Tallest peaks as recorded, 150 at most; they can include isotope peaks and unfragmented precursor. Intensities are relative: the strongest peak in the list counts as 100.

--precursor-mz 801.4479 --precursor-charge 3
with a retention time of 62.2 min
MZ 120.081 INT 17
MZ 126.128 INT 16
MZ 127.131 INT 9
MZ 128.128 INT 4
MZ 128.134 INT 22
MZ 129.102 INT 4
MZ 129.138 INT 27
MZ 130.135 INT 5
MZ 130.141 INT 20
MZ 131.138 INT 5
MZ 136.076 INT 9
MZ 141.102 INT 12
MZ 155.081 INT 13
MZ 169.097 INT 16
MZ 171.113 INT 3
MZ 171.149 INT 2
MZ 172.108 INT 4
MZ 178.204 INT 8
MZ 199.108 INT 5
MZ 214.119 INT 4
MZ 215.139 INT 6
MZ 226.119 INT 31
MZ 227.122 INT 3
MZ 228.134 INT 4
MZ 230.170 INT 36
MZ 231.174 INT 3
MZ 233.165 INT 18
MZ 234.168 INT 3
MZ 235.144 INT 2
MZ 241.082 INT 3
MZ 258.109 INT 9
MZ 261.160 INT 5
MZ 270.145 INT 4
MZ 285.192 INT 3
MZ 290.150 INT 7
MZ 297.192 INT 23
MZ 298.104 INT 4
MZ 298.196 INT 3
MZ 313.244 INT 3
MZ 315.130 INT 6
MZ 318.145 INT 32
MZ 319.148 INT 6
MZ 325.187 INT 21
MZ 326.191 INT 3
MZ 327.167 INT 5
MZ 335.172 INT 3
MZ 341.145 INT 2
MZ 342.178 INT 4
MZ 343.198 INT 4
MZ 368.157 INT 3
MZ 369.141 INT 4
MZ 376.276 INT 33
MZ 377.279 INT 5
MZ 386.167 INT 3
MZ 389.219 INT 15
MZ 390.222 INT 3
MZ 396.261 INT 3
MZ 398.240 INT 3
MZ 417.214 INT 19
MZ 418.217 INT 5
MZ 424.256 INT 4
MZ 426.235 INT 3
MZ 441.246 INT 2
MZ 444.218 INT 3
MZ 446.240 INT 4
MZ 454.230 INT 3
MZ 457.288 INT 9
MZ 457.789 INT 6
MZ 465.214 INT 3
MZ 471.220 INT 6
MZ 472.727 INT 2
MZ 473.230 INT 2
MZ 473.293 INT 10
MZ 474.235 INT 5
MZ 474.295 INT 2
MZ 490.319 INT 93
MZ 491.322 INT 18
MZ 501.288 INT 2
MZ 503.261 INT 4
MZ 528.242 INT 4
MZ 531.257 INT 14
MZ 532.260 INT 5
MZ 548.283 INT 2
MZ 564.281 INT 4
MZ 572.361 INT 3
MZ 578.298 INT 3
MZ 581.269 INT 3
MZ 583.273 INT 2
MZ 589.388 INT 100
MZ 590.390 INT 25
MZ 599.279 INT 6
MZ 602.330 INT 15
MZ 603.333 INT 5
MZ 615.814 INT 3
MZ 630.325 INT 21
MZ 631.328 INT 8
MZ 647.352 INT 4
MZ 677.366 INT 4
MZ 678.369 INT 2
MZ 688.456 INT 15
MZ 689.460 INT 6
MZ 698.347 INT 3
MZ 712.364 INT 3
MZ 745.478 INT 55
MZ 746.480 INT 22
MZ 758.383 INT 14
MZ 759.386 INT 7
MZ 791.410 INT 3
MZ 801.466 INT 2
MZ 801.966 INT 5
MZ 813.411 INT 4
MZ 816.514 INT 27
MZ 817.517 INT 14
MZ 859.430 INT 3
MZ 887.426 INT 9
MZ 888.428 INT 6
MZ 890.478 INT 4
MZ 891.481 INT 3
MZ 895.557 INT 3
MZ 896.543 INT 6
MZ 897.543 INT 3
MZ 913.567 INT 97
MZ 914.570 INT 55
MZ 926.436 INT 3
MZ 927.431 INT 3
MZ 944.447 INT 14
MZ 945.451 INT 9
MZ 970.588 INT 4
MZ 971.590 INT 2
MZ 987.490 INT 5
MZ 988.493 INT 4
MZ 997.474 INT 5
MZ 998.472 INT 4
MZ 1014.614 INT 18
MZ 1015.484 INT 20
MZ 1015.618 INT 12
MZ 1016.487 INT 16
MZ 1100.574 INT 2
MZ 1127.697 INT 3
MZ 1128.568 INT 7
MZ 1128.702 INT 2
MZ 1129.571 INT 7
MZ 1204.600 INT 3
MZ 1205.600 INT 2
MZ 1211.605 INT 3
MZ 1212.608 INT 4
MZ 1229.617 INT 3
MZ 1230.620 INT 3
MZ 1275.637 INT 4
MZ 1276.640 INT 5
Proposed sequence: FLPGYVGGVQEGAITPAGVVNK[TMT6plex]
Est. probability: 99%
Monoisotopic mass: 2401.3208 Da; Mass error: +0.4 ppm; Explained intensity: 74%; Bonds covered: 15 of 21; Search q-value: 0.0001; From protein: 7-dehydrocholesterol reductase (Dhcr7, O88455); Protein positions: 117-138; Precursor neutral mass: 2401.322 Da
Matched peaks: 376.276 y1+ +K[TMT6plex], 490.319 y2+ +N, 589.388 y3+ +V, 688.456 y4+ +V, 745.478 y5+ +G, 816.514 y6+ +A, 913.567 y7+ +P, 457.288 y7++, 1014.614 y8+ +T, 1127.697 y9+ +I, 261.160 b2+ +FL, 578.298 b5+ +PGY, 677.366 b6+ +V, 791.410 b8+ +GG, 890.478 b9+ +V, 1204.600 b12+ +QEG, 1275.637 b13+ +A, 473.293 y2-NH3+, 572.361 y3-NH3+, 896.543 y7-NH3+, 233.165 a2+, 141.102 int(PA-CO), 155.081 int(PG), 169.097 int(PA), 171.113 int(TP-CO), 199.108 int(TP), 214.119 int(VN), 215.139 int(IT), 226.119 int(PAG), 228.134 int(VQ), 258.109 int(QE), 270.145 int(TPA), 315.130 int(QEG), 318.145 int(PGY), 325.187 int(PAGV), 327.167 int(TPAG), 342.178 int(GGVQ), 343.198 int(GAIT), 386.167 int(QEGA), 417.214 int(PGYV), 424.256 int(PAGVV), 474.235 int(PGYVG), 531.257 int(PGYVGG), 120.081 imm. F, 136.076 imm. Y, 230.170 tag ion, 126.128 reporter, 127.131 reporter, 128.128 reporter, 128.134 reporter, 129.138 reporter, 130.135 reporter, 130.141 reporter, 131.138 reporter, 227.122 int(PAG) M+1, 231.174 tag ion M+1, 234.168 a2+ M+1, 319.148 int(PGY) M+1, 326.191 int(PAGV) M+1, 377.279 y1+ M+1, 418.217 int(PGYV) M+1, 457.789 y7++ M+1, 474.295 y2-NH3+ M+1, 491.322 y2+ M+1, 532.260 int(PGYVGG) M+1, 590.390 y3+ M+1, 678.369 b6+ M+1, 689.460 y4+ M+1, 746.480 y5+ M+1, 817.517 y6+ M+1, 891.481 b9+ M+1, 897.543 y7-NH3+ M+1, 914.570 y7+ M+1, 1015.618 y8+ M+1, 1128.702 y9+ M+1, 1205.600 b12+ M+1, 1276.640 b13+ M+1

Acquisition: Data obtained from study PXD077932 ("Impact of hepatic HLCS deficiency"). In terms of species, the sample is from Mus musculus. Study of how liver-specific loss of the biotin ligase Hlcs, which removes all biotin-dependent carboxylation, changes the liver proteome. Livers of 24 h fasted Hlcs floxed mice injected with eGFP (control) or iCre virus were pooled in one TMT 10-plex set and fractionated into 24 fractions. The sample: run type: fraction series; material: liver; genotype: Hlcs floxed; time: 24 h fasted; tmt mix: eGFP-injected control and iCre-injected Hlcs liver knockout; fraction: 7. Protein cleavage by trypsin. How were the spectra acquired? On Orbitrap Fusion Lumos, using HCD.